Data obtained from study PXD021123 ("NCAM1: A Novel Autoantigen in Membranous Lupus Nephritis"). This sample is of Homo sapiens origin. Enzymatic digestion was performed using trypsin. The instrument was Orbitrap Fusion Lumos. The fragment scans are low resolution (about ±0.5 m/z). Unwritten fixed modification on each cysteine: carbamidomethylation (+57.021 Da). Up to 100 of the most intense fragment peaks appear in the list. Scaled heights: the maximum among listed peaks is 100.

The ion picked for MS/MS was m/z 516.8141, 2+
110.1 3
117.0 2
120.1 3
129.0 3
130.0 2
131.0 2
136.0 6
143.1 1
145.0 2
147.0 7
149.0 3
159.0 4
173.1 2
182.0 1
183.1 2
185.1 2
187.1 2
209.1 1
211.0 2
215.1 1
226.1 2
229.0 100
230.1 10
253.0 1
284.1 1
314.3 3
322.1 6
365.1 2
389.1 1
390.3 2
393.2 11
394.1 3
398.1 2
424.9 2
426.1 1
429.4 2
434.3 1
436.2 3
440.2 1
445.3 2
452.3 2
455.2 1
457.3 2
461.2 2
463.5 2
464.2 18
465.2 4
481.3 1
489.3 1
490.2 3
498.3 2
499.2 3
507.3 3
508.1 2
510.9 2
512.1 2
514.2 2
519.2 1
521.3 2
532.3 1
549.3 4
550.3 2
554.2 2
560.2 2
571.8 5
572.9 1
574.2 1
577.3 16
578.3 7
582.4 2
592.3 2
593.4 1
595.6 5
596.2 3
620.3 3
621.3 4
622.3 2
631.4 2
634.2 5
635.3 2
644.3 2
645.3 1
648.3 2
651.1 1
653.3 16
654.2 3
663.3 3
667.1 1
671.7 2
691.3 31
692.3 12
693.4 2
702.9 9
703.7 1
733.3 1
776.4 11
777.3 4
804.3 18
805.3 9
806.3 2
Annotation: 229.0 -> y2 | 322.1 -> b3 | 393.2 -> b4 | 464.2 -> b5 | 577.3 -> b6 | 634.2 -> b7 | 691.3 -> b8 | 804.3 -> b9 | 436.2 -> a5 | 663.3 -> a8 | 776.4 -> a9 | 110.1 -> imm H | 394.1 -> b4 isotope | 465.2 -> b5 isotope | 578.3 -> b6 isotope | 635.3 -> b7 isotope | 692.3 -> b8 isotope | 805.3 -> b9 isotope
ID: ALHAAIGGIPL
How sure: 0.99
Alternatives: none
Calculated mass: 1031.6128 Da
Error: +0.9 ppm
Intensity explained: 56%
Bonds covered: 7 of 10
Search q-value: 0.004
Source protein: Napsin-A (NAPSA, O96009)
Organism: Homo sapiens